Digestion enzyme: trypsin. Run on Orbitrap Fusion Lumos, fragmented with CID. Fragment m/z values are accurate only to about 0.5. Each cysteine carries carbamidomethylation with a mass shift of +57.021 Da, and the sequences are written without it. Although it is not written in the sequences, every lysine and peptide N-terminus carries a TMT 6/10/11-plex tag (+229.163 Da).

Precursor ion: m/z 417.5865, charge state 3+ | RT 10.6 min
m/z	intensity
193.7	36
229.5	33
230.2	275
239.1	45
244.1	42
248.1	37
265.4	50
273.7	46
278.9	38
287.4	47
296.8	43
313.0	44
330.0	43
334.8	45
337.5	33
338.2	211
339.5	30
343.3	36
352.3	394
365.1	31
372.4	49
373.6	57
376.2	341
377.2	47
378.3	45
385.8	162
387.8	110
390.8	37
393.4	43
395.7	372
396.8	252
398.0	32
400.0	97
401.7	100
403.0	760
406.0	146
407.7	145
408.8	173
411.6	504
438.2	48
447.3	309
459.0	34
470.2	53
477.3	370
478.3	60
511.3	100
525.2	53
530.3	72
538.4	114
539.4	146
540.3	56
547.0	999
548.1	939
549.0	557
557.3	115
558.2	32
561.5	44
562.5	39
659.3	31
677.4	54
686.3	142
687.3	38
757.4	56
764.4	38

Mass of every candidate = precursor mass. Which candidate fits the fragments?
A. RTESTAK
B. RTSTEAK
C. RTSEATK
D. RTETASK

Result: C, RTSEATK. b and y ions matched to peaks: 9 for A, 11 for B, 13 for C and 5 for D.

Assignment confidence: 0.99
Annotated peaks: prec-H2O^3 (411.6) | b4^2 (352.3) | y2 (477.3) | y1 (376.2) | b3-NH3 (557.3) | b5^2 (387.8) | y3-H2O (530.3) | y2 iso1 (478.3) | y4 (677.4) | y1 iso1 (377.2) | y5 (764.4) | b3-NH3 iso1 (558.2)